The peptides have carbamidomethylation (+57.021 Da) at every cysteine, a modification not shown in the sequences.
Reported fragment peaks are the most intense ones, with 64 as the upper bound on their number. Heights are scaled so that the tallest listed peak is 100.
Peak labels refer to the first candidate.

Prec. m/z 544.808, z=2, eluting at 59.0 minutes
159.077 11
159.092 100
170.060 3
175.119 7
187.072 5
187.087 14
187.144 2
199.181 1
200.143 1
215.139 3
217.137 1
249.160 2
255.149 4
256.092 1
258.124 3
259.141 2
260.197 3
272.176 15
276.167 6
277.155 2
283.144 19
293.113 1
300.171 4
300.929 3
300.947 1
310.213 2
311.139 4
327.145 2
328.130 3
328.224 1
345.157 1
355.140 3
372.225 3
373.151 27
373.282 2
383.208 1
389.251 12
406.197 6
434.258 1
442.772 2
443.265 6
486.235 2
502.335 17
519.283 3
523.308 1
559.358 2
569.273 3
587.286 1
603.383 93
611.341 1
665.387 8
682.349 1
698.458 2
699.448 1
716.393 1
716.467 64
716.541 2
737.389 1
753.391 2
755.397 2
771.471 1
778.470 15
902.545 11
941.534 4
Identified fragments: [(159.092, "immonium W"), (603.383, "y5"), (716.467, "y6"), (373.151, "b3"), (502.335, "y4"), (272.176, "int(WI-CO)"), (389.251, "y3"), (902.545, "y7"), (159.077, "a2"), (175.119, "y1"), (443.265, "y7-NH3^2+"), (276.167, "y2"), (187.072, "b2"), (300.171, "int(WI)"), (355.140, "b3-H2O"), (258.124, "int(AW)"), (569.273, "b5-H2O"), (372.225, "y3-NH3"), (215.139, "int(IT)"), (486.235, "b4"), (259.141, "y2-NH3"), (698.458, "y6-H2O"), (187.144, "int(IT-CO)"), (442.772, "y7-H2O^2+"), (310.213, "int(ITI-H2O)"), (328.224, "int(ITI)"), (587.286, "b5"), (345.157, "a3")]
Top hit: DAWITIITR
Confidence: very strong, 99%
Competing matches: n/a
PTMs: none
Chemical formula: C50H81N13O14
Backbone bonds with an ion: 7 of 8
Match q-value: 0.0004
Measured neutral mass: 1087.601 Da

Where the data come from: Sample conditions: organism: Botrytis cinerea; strain: B05.10; material: mycelium; genotype: wild type; medium: YEPD; extract: anti-lactyllysine enriched tryptic peptides. Proteolytic enzyme: trypsin. Recorded with HCD fragmentation (instrument: Q Exactive HF).